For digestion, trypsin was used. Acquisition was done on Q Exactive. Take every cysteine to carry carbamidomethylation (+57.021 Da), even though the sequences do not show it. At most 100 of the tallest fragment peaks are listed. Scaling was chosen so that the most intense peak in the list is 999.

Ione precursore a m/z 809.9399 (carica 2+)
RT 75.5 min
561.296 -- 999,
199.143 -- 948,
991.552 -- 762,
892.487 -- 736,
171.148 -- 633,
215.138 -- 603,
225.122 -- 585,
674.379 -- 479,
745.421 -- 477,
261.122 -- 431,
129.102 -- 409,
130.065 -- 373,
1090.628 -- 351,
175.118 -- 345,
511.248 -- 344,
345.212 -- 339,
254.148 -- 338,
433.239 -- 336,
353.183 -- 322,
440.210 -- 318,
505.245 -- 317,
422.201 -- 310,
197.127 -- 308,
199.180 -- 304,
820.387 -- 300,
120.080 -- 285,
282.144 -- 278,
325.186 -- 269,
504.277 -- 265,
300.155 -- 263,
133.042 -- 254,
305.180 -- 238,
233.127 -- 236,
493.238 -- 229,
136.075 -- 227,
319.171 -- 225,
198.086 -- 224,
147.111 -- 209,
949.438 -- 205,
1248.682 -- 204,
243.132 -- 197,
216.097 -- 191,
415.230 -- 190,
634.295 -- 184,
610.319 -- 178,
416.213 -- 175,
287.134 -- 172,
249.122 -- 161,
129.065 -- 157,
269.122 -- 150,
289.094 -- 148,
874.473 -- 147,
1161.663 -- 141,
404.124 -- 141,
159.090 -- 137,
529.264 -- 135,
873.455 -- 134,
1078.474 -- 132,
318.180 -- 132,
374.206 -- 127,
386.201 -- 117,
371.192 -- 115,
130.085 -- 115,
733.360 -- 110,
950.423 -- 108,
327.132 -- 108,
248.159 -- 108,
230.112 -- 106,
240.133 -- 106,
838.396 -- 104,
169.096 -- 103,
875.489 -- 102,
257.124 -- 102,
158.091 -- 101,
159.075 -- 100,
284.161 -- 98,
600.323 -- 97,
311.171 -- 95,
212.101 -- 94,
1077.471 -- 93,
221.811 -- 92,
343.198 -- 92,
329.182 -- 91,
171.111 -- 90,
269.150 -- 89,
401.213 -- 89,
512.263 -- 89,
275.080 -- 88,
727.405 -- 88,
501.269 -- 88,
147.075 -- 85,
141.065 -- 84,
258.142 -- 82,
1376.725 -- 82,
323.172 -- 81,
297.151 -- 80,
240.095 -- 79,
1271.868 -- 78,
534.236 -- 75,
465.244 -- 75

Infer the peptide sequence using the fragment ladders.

The neutral mass of the precursor (m/z 809.9399, 2+) is 1617.865 Da.

Reading the y ions from the C-terminus, with water plus a proton (19.018) as the start:
y1 147.111: +128.093 = K
y2 248.159: +101.048 = T
y3 305.180: +57.021 = G
y4 433.239: +128.059 = Q
y5 504.277: +71.038 = A
y6 561.296: +57.019 = G
y7 674.379: +113.083 = L/I
y8 745.421: +71.042 = A
y9 892.487: +147.066 = F
y10 991.552: +99.065 = V
y11 1090.628: +99.076 = V
y12 1161.663: +71.035 = A
y13 1248.682: +87.019 = S
The last y ion falls 370.19 short of MH+, which corresponds to an unresolved gap

b-ion ladder, read starting at the N-terminus, from a single proton (1.007):
b2 243.132: +242.125 = tentatively E + L/I, or K + N, order unknown
b3 300.155: +57.023 = G
b4 371.192: +71.037 = A
b6 529.264: +158.072 = tentatively A + S, or G + T, order unknown
b8 727.405: +198.141 = a mass that would fit V + V
b9 874.473: +147.068 = F

Combined: [242.125]GASAVVFALGAQGTK. These steps give only the mass of each gap. L stands for leucine or isoleucine, which have the same mass.

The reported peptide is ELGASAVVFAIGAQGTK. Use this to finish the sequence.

242.125 = EL (calculated 242.127)
Whole peptide: calculated 1617.873 Da, measured 1617.865.

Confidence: 99%
Peak labels: 147.111 = y(1), 248.159 = y(2), 305.180 = y(3), 433.239 = y(4), 504.277 = y(5), 561.296 = y(6), 674.379 = y(7), 745.421 = y(8), 892.487 = y(9), 991.552 = y(10), 1090.628 = y(11), 1161.663 = y(12), 1248.682 = y(13), 243.132 = b(2), 300.155 = b(3), 371.192 = b(4), 529.264 = b(6), 727.405 = b(8), 874.473 = b(9), 129.102 = y(1)-18, 130.085 = y(1)-17, 415.230 = y(4)-18, 416.213 = y(4)-17, 225.122 = b(2)-18, 282.144 = b(3)-18, 353.183 = b(4)-18, 440.210 = b(5)-18, 511.248 = b(6)-18, 610.319 = b(7)-18, 215.138 = a(2), 343.198 = a(4), 501.269 = a(6), 129.065 = GA internal, 141.065 = AS-18 internal, 159.075 = AS internal, 171.111 = LG internal, 171.148 = VV-28 internal, 198.086 = GAS-18 internal, 199.143 = VV internal, 212.101 = ASA-18 internal, 216.097 = GAS internal, 230.112 = ASA internal, 240.133 = SAV-18 internal, 257.124 = GAQ internal, 258.142 = SAV internal, 269.122 = QGT-18 internal, 287.134 = QGT internal, 318.180 = VFA internal, 329.182 = LGAS internal, 120.080 = imm F